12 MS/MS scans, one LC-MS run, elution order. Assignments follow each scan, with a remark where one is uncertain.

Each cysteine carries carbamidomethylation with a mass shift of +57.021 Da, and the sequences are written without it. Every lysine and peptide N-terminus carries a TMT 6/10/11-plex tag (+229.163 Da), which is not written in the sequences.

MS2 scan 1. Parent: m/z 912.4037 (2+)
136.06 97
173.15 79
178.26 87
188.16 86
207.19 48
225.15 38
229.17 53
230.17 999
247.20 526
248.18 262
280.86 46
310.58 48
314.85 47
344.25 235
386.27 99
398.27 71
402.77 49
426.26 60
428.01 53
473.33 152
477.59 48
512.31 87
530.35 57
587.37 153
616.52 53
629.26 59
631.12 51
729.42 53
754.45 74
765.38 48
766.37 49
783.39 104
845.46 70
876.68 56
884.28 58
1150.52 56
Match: RGS(ph)SS(ph)DEEGGPK (tentative); RGS(ph)S(ph)SDEEGGPK (speculative); RGSS(ph)S(ph)DEEGGPK (speculative)
Organism: Homo sapiens
Measured neutral mass: 1822.793 Da
Interpreted peaks (best match): y2 at 473.33; y3 at 530.35; y4 at 587.37; y6 at 845.46; b1 at 386.27; b2-NH3 at 426.26; b3-H3PO4 at 512.31; intact tag at 230.17

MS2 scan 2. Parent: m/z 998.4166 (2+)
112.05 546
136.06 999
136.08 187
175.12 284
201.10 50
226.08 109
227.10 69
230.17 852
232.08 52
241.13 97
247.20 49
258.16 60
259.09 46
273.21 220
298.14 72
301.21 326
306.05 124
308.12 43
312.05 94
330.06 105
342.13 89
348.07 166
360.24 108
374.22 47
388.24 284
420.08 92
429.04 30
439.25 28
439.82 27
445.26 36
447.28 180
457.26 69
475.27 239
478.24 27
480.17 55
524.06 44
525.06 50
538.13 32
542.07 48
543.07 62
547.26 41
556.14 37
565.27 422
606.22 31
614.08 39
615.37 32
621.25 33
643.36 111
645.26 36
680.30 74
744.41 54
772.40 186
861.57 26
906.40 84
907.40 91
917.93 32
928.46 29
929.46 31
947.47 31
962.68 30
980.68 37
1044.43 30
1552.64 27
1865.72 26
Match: ASSPAESS(ph)PEDSGYM(ox)R (tentative); ASSPAES(ph)SPEDSGYM(ox)R (speculative); ASSPAESSPEDS(ph)GYM(ox)R (speculative)
Organism: Homo sapiens
Measured neutral mass: 1994.819 Da
Interpreted peaks (best match): y1 at 175.12; b1 at 301.21; b2 at 388.24; b3 at 475.27; b5 at 643.36; b6 at 772.40; y2-CH4SO at 258.16; y4-CH4SO at 478.24; y5-CH4SO at 565.27; y6-CH4SO at 680.30; y8-CH4SO at 906.40; b3-H2O at 457.26; b8-H3PO4 at 928.46; a1 at 273.21; a2 at 360.24; a3 at 447.28; a5 at 615.37; a6 at 744.41; internal PAE at 298.14; internal SGY at 308.12; internal PED at 342.13; immonium Y at 136.08; intact tag at 230.17; y8-CH4SO iso1 at 907.40; b8-H3PO4 iso1 at 929.46

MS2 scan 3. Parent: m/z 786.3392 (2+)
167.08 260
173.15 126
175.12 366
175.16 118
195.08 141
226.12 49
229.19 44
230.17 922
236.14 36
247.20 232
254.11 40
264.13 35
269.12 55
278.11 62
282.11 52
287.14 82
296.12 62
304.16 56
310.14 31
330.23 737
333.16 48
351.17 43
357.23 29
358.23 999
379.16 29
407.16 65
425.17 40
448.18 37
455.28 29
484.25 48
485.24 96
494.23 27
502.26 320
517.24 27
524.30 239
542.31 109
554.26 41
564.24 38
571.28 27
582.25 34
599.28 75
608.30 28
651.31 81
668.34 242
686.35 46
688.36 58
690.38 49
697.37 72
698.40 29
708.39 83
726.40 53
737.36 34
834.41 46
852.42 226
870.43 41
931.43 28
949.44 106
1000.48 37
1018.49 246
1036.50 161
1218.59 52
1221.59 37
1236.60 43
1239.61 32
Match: QPS(ph)PSPS(ph)PTER (good); QPSPS(ph)PS(ph)PTER (speculative)
Calculated monoisotopic mass: 1570.6633 Da
Share of listed intensity explained: 58%
Organism: Homo sapiens
Measured neutral mass: 1570.664 Da
Interpreted peaks (best match): y1 at 175.12; y2 at 304.16; y4 at 502.26; b1 at 358.23; b2 at 455.28; y2-NH3 at 287.14; y4-H2O at 484.25; y4-NH3 at 485.24; y5-H3PO4 at 571.28; y6-H3PO4 at 668.34; y8-H3PO4 at 852.42; b3-H3PO4 at 524.30; b5-H3PO4 at 708.39; a1 at 330.23; intact tag at 230.17

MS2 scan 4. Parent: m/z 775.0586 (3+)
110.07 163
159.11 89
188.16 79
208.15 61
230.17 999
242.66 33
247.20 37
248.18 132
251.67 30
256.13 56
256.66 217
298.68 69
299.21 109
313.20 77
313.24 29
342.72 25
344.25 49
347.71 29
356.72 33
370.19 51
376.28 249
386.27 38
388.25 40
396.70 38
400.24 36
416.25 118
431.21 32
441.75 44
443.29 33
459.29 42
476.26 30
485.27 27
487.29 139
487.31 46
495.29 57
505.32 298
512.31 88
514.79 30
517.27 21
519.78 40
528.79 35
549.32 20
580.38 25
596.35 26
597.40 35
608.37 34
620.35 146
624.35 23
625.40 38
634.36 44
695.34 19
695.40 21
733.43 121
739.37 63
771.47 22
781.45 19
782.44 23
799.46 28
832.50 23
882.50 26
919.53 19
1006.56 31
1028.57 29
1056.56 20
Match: RGS(ph)ISSM(ox)SSVSSVLDEK (firm)
Calculated monoisotopic mass: 2322.1544 Da
Share of listed intensity explained: 55%
Organism: Homo sapiens
Measured neutral mass: 2322.154 Da
Interpreted peaks: y1 at 376.28; y2 at 505.32; y3 at 620.35; y4 at 733.43; y5 at 832.50; y6 at 919.53; y7 at 1006.56; b1 at 386.27; b2 at 443.29; y2-H2O at 487.31; b3-H3PO4 at 512.31; b3-H3PO4²⁺ at 256.66; b4-H3PO4 at 625.40; b4-H3PO4²⁺ at 313.20; b5-H3PO4²⁺ at 356.72; b5-H2O²⁺ at 396.70; b6-H3PO4 at 799.46; b6-H3PO4²⁺ at 400.24; b8-H3PO4²⁺ at 517.27; intact tag at 230.17

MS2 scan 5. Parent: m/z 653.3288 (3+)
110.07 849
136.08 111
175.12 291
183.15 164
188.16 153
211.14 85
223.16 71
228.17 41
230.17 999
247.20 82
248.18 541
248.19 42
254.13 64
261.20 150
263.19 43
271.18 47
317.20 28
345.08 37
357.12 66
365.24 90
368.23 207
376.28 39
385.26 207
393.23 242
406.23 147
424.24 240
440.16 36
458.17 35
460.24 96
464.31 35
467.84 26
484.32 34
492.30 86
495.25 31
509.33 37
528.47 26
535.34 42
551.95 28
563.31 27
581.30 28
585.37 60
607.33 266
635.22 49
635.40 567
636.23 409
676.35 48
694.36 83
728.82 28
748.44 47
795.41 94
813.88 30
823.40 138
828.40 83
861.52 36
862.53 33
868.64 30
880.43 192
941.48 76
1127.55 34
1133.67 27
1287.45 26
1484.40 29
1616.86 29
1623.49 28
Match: YVDSEGHLY(ph)TVPIR (firm)
Calculated monoisotopic mass: 1956.9549 Da
Share of listed intensity explained: 54%
Organism: Homo sapiens
Measured neutral mass: 1956.965 Da
Interpreted peaks: y1 at 175.12; y3 at 385.26; y4 at 484.32; y5 at 585.37; y6 at 828.40; y7 at 941.48; b1 at 393.23; b2 at 492.30; b3 at 607.33; b4 at 694.36; b5 at 823.40; b6 at 880.43; y2-NH3 at 271.18; y3-NH3 at 368.23; b4-H2O at 676.35; b10-H2O²⁺ at 728.82; a1 at 365.24; a2 at 464.31; a5 at 795.41; internal LY(ph)T-H2O at 440.16; internal LY(ph)T at 458.17; immonium H at 110.07; immonium Y at 136.08; intact tag at 230.17

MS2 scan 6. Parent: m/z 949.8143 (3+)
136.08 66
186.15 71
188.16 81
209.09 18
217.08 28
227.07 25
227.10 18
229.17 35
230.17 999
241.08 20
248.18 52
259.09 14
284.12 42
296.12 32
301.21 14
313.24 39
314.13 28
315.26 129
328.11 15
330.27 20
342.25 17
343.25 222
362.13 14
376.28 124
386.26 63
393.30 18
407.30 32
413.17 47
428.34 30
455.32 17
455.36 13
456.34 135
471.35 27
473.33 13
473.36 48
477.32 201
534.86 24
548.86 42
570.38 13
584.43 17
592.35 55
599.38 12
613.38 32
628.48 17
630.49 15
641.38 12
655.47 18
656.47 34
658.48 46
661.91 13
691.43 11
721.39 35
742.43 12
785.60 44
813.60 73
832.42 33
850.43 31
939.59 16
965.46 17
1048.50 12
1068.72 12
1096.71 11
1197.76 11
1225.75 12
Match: LLKPGEEPSEYT(ph)DEEDTK (tentative); LLKPGEEPSEY(ph)TDEEDTK (speculative); LLKPGEEPS(ph)EYTDEEDTK (speculative)
Organism: Homo sapiens
Measured neutral mass: 2846.421 Da
Interpreted peaks (best match): y1 at 376.28; y2 at 477.32; y3 at 592.35; y4 at 721.39; y5 at 850.43; y6 at 965.46; b1 at 343.25; b2 at 456.34; b3 at 813.60; b3²⁺ at 407.30; b6 at 1096.71; b6²⁺ at 548.86; b7 at 1225.75; b7²⁺ at 613.38; b8²⁺ at 661.91; y5-H2O at 832.42; y7-H3PO4 at 1048.50; a1 at 315.26; a2 at 428.34; a3 at 785.60; a6 at 1068.72; a7 at 1197.76; internal PGE at 284.12; internal EPS-H2O at 296.12; internal EPS at 314.13; internal PGEE at 413.17; internal KPGE at 641.38; immonium Y at 136.08; intact tag at 230.17

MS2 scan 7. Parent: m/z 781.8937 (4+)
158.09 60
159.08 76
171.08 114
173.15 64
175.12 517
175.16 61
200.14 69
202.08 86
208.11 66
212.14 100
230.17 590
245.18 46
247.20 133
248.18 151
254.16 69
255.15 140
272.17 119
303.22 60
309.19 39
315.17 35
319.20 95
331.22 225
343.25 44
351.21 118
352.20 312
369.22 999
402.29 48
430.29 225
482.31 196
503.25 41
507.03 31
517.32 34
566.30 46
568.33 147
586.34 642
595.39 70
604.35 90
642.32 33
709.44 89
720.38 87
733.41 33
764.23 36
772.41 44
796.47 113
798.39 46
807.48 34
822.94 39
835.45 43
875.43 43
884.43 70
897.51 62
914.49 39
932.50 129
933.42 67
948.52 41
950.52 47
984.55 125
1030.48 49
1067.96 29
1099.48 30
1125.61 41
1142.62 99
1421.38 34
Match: TVSSPPTS(ph)PRPGS(ph)AATVSASTSNIIPPR (speculative); TVSSPPTS(ph)PRPGSAAT(ph)VSASTSNIIPPR (speculative); TVSS(ph)PPTS(ph)PRPGSAATVSASTSNIIPPR (speculative); TVSS(ph)PPTSPRPGS(ph)AATVSASTSNIIPPR (speculative)
Measured neutral mass: 3123.546 Da
Interpreted peaks (best match): y1 at 175.12; y2 at 272.17; y3 at 369.22; y4 at 482.31; y5 at 595.39; y6 at 709.44; y7 at 796.47; y8 at 897.51; y9 at 984.55; y11 at 1142.62; b1 at 331.22; b2 at 430.29; b3 at 517.32; b4 at 604.35; y1-NH3 at 158.09; y2-H2O at 254.16; y2-NH3 at 255.15; y3-H2O at 351.21; y3-NH3 at 352.20; y19-H3PO4²⁺ at 932.50; b4-H2O at 586.34; b16-H2O²⁺ at 933.42; a1 at 303.22; a2 at 402.29; internal SA at 159.08; internal SN at 202.08; internal SNI at 315.17; intact tag at 230.17

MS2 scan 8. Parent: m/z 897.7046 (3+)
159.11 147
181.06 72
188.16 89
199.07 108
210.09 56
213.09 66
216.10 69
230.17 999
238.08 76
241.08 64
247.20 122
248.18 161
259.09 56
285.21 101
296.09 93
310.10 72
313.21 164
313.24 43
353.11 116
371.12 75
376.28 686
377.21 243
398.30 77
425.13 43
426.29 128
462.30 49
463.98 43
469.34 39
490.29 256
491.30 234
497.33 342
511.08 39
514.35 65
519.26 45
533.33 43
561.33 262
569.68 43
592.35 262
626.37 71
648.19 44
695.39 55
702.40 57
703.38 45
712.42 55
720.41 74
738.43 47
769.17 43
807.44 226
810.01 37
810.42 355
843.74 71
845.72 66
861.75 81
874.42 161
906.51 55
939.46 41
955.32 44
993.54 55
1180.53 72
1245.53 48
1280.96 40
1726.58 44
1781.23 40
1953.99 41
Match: M(ox)LAES(ph)DES(ph)GDEESVSQTDK (good)
Calculated monoisotopic mass: 2690.0961 Da
Share of listed intensity explained: 56%
Organism: Homo sapiens
Measured neutral mass: 2690.092 Da
Interpreted peaks: y1 at 376.28; y2 at 491.30; y3 at 592.35; y4 at 720.41; y5 at 807.44; y6 at 906.51; y7 at 993.54; b1 at 377.21; b2 at 490.29; b3 at 561.33; y4-H2O at 702.40; y4-NH3 at 703.38; b2-CH4SO at 426.29; b3-CH4SO at 497.33; b4-CH4SO at 626.37; b6-H3PO4 at 874.42; a2 at 462.30; a3 at 533.33; intact tag at 230.17

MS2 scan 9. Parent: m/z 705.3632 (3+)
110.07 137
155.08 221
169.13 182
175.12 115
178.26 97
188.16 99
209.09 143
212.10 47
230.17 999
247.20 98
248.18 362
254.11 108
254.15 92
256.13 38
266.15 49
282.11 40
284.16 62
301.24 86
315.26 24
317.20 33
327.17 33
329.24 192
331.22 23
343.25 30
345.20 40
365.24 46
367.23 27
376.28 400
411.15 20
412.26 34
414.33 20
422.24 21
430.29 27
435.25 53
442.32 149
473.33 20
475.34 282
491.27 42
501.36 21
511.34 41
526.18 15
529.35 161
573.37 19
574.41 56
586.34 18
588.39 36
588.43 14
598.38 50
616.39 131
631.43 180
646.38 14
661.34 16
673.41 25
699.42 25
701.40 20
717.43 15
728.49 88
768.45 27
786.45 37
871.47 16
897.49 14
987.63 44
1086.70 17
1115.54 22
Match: VLSSTS(ph)EEDEPGVVK (good)
Calculated monoisotopic mass: 2113.0597 Da
Share of listed intensity explained: 55%
Organism: Homo sapiens
Measured neutral mass: 2113.068 Da
Interpreted peaks: y1 at 376.28; y2 at 475.34; y3 at 574.41; y4 at 631.43; y5 at 728.49; b1 at 329.24; b2 at 442.32; b3 at 529.35; b4 at 616.39; b5 at 717.43; b3-H2O at 511.34; b4-H2O at 598.38; b5-H2O at 699.42; b6-H3PO4 at 786.45; a1 at 301.24; a2 at 414.33; a3 at 501.36; a4 at 588.39; internal PGV at 254.15; intact tag at 230.17

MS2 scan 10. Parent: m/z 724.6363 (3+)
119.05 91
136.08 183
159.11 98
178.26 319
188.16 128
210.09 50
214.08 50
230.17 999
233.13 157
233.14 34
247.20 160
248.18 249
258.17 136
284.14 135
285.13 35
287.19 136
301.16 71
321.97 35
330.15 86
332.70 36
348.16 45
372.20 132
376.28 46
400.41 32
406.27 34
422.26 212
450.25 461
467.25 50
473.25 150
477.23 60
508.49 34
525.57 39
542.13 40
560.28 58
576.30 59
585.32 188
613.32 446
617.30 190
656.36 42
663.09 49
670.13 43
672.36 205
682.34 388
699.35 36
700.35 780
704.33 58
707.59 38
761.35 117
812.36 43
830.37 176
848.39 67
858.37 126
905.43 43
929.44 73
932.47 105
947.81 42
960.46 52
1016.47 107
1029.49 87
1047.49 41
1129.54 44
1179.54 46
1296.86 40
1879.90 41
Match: GYYSPYS(ph)VSGSGSTAGS(ph)R (tentative); GYYSPYSVS(ph)GSGSTAGS(ph)R (tentative)
Organism: Homo sapiens
Measured neutral mass: 2170.887 Da
Interpreted peaks (best match): b1 at 287.19; b2 at 450.25; b3 at 613.32; b4 at 700.35; b6 at 960.46; y3-H3PO4 at 301.16; y4-H3PO4 at 372.20; y5-H3PO4 at 473.25; y6-H3PO4 at 560.28; y7-H3PO4 at 617.30; y8-H3PO4 at 704.33; y9-H3PO4 at 761.35; y10-H3PO4 at 848.39; b4-H2O at 682.34; b7-H3PO4 at 1029.49; a2 at 422.26; a3 at 585.32; a4 at 672.36; a6 at 932.47; internal YSP-H2O at 330.15; internal YSP at 348.16; immonium Y at 136.08; intact tag at 230.17

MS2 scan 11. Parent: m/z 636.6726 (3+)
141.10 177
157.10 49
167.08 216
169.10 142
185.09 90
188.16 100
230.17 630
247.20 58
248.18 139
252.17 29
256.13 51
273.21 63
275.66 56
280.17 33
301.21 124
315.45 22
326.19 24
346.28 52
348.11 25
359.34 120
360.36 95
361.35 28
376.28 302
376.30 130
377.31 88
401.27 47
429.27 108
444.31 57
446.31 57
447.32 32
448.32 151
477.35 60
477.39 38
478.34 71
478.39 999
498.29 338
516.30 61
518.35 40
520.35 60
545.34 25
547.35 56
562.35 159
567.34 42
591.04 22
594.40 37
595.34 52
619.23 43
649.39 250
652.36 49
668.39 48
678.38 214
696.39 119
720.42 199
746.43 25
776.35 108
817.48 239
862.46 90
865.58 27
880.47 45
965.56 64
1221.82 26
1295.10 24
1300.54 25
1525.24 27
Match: AQS(ph)PTPSLPASWK (tentative); AQSPT(ph)PSLPASWK (tentative)
Organism: Homo sapiens
Measured neutral mass: 1906.996 Da
Interpreted peaks (best match): y1 at 376.28; y2 at 562.35; y3 at 649.39; y4 at 720.42; y5 at 817.48; b1 at 301.21; b2 at 429.27; b3-H3PO4 at 498.29; b4-H3PO4 at 595.34; b5-H3PO4 at 696.39; b5-H2O at 776.35; b7-H3PO4 at 880.47; a1 at 273.21; a2 at 401.27; internal PAS at 256.13; intact tag at 230.17

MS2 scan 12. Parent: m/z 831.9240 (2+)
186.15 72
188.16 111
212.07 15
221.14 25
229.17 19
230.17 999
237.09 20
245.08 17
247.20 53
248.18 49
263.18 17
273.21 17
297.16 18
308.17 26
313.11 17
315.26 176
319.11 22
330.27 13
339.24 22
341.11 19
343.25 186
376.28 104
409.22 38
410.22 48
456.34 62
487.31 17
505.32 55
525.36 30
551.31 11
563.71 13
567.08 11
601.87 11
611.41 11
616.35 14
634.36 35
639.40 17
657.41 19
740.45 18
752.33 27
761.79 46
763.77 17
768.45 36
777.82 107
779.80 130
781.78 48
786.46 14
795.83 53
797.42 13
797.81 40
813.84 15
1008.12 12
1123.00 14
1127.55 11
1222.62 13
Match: ILS(ph)NEYEEK (good); ILSNEY(ph)EEK (speculative)
Calculated monoisotopic mass: 1661.8319 Da
Share of listed intensity explained: 58%
Organism: Homo sapiens
Measured neutral mass: 1661.833 Da
Interpreted peaks (best match): y1 at 376.28; y2 at 505.32; y3 at 634.36; y4 at 797.42; b1 at 343.25; b2 at 456.34; y2-H2O at 487.31; y3-H2O at 616.35; y8-H3PO4 at 1222.62; b3-H3PO4 at 525.36; b4-H3PO4 at 639.40; b5-H3PO4 at 768.45; a1 at 315.26; intact tag at 230.17

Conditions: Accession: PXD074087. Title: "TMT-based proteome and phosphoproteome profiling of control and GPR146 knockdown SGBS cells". Source species: Homo sapiens. The study asks how the orphan receptor GPR146 shapes protein abundance and phosphorylation signalling in human SGBS preadipocytes. Control and GPR146 knockdown cells (three replicates each) were multiplexed with TMT6plex and analysed as total proteome input and as TiO2-enriched phosphopeptides, each fractionated by high-pH reversed phase. Digestion enzyme: trypsin. The instrument was Orbitrap Fusion Lumos, and the fragmentation method was HCD.